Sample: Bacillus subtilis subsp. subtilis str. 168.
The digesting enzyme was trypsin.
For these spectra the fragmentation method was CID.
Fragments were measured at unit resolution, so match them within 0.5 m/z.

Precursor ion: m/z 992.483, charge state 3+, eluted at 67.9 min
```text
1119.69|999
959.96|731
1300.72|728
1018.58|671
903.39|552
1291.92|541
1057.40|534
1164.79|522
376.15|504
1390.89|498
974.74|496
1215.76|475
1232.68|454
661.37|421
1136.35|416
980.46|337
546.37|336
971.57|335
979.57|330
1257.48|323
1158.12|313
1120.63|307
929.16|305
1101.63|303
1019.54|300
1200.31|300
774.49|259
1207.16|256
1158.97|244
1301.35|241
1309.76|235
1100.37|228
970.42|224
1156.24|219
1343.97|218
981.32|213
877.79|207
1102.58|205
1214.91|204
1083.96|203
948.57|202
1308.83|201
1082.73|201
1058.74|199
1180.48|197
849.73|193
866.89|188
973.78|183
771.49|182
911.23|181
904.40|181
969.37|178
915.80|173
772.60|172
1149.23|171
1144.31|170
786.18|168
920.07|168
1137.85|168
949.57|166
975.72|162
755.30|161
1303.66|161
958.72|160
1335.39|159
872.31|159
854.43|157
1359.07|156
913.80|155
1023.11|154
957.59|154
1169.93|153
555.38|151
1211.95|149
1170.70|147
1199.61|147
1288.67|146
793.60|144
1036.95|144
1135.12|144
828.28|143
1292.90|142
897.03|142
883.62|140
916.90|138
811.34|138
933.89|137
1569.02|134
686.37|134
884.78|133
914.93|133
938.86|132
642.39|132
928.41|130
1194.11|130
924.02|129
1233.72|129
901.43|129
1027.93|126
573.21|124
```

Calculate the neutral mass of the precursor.
The m/z less the proton mass (1.00728), all multiplied by 3, is 2974.427 Da.

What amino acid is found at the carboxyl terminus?
Residue: arginine (R).

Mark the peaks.
y10 (1119.69); b24^2+ (1300.72); y9 (1018.58); y8 (903.39); b24-H2O^2+ (1291.92); y3 (376.15); y13 (1390.89); b22^2+ (1215.76); y11 (1232.68); y6 (661.37); y5 (546.37); b18^2+ (979.57); b21^2+ (1158.12); y10 M+1 (1120.63); b17^2+ (929.16); b20^2+ (1101.63); y9 M+1 (1019.54); y7 (774.49); y8 M+1 (904.40); y12 (1303.66); b25-H2O^2+ (1335.39); b14^2+ (793.60); b19^2+ (1036.95); y17^2+ (938.86); b6-NH3 (642.39); y11 M+1 (1233.72)

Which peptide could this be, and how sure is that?
QDKATDLQSIQDEISALTDEIDGISNR (confident, 99%)

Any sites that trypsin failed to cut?
Cleavage was missed after K3, for a total of 1.

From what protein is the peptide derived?
Flagellin (hag, P02968), residues 103 to 129.